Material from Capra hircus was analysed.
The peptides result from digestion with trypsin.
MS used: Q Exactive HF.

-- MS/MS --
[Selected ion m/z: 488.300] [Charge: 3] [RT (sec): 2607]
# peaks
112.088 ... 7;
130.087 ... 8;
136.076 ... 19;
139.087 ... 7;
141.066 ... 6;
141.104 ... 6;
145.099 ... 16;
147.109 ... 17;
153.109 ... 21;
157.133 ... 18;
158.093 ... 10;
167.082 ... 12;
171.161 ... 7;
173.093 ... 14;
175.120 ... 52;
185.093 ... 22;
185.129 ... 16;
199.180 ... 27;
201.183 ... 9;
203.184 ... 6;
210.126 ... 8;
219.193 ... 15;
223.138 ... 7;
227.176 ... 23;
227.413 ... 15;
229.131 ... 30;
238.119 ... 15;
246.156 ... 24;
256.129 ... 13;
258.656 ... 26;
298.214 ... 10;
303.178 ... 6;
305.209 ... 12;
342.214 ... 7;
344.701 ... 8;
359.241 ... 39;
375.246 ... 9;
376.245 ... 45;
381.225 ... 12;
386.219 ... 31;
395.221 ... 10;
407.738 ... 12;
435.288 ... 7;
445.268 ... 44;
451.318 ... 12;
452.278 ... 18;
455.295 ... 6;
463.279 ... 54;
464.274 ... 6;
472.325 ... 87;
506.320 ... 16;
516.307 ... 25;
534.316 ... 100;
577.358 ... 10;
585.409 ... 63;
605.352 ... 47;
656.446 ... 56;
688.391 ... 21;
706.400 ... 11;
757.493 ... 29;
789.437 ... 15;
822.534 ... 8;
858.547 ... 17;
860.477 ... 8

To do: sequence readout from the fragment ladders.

For the precursor at m/z 488.300 in charge state 3+, the neutral mass is 1461.878 Da.

y series (read from the C-terminus; start 19.018, water plus a proton):
y1 175.120: +156.102 = R
y2 246.156: +71.036 = A
y3 359.241: +113.085 = L/I
y4 472.325: +113.084 = L/I
y5 585.409: +113.084 = L/I
y6 656.446: +71.037 = A
y7 757.493: +101.047 = T
y8 858.547: +101.054 = T
Whole peptide (MH+) minus the last y ion: 604.34 = a gap, perhaps H + Y, or N + W, after taking off the terminal +304.21

From the N-terminus, the b series, with one proton (1.007) as its origin:
b1 376.245: +375.238 = A with the terminal +304.21
b2 463.279: +87.034 = S
b3 534.316: +71.037 = A
b4 605.352: +71.036 = A
b5 706.400: +101.048 = T

Answer: the peptide is (+304.21)-ASAATTAILIAR, with calculated mass 1461.882 Da. These steps cannot tell L from I.

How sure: firm
Assigned peaks: 112.088 Imm-R-NH3, 145.099 internal AT-CO, 157.133 internal AI-CO, 158.093 y1-NH3+, 173.093 internal AT, 175.120 y1+, 185.129 internal AI, 199.180 internal IL-CO, 227.176 internal IL, 229.131 y2-NH3+, 246.156 y2+, 298.214 internal AIL, 342.214 y3-NH3+, 359.241 y3+, 376.245 b1+, 435.288 a2+, 445.268 b2-H2O+, 455.295 y4-NH3+, 463.279 b2+, 472.325 y4+, 506.320 a3+, 516.307 b3-H2O+, 534.316 b3+, 577.358 a4+, 585.409 y5+, 605.352 b4+, 656.446 y6+, 688.391 b5-H2O+, 706.400 b5+, 757.493 y7+, 789.437 b6-H2O+, 858.547 y8+, 860.477 b7-H2O+